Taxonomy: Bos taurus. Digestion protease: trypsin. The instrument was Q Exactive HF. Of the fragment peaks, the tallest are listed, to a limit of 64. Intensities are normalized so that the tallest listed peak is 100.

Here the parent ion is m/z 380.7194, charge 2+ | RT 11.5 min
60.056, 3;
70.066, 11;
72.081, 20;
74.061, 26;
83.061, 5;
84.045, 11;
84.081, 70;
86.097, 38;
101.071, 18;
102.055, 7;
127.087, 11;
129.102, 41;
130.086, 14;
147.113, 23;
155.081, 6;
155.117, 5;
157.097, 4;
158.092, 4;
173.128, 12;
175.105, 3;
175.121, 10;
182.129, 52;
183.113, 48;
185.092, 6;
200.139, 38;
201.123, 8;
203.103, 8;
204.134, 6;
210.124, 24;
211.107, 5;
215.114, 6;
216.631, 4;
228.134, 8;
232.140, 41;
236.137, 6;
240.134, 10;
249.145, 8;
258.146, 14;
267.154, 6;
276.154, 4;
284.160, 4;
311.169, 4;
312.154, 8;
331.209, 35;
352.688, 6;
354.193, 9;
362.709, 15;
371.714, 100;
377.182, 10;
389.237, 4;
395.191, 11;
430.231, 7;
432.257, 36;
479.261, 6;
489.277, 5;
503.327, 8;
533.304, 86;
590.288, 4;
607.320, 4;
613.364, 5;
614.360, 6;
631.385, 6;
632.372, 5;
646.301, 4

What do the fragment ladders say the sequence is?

With m/z 380.7194 and charge 2+, the precursor has a neutral mass of 759.424 Da.

y ladder from the C-terminus, baseline water + proton = 19.018:
y1 175.121: +156.103 = R
y2 232.140: +57.019 = G
y3 331.209: +99.069 = V
y4 432.257: +101.048 = T
y5 533.304: +101.047 = T
y6 632.372: +99.068 = V
MH+ exceeds the last y ion by 128.06, corresponding to Q

The b-ion series, read from the N-terminus, with a start of 1.007 (one proton):
b2 228.134: +227.127 = a gap consistent with A + R, or L/I + N, or Q + V
b4 430.231: +202.097 = a gap consistent with A + M, or T + T
MH+ minus water minus the last b ion: 312.19 = possibly R + R

For the matched peptide, QVTTVGR, the calculated mass is 759.424 Da.

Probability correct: 0.99
Labelled peaks: 72.081 -> imm(V), 74.061 -> imm(T), 84.045 -> imm(Q-NH3), 101.071 -> a1, 129.102 -> internal VG-CO, 157.097 -> internal VG, 158.092 -> y1-NH3, 173.128 -> internal VT-CO, 175.121 -> y1, 183.113 -> internal VT-H2O, 185.092 -> internal TT-H2O, 200.139 -> a2, 201.123 -> internal VT, 203.103 -> internal TT, 210.124 -> b2-H2O, 211.107 -> b2-NH3, 215.114 -> y2-NH3, 216.631 -> y4²⁺, 228.134 -> b2, 232.140 -> y2, 240.134 -> internal TVG-H2O, 258.146 -> internal TVG, 267.154 -> y5²⁺, 311.169 -> b3-H2O, 312.154 -> b3-NH3, 331.209 -> y3, 371.714 -> precursor-H2O²⁺, 430.231 -> b4, 432.257 -> y4, 533.304 -> y5, 614.360 -> y6-H2O, 632.372 -> y6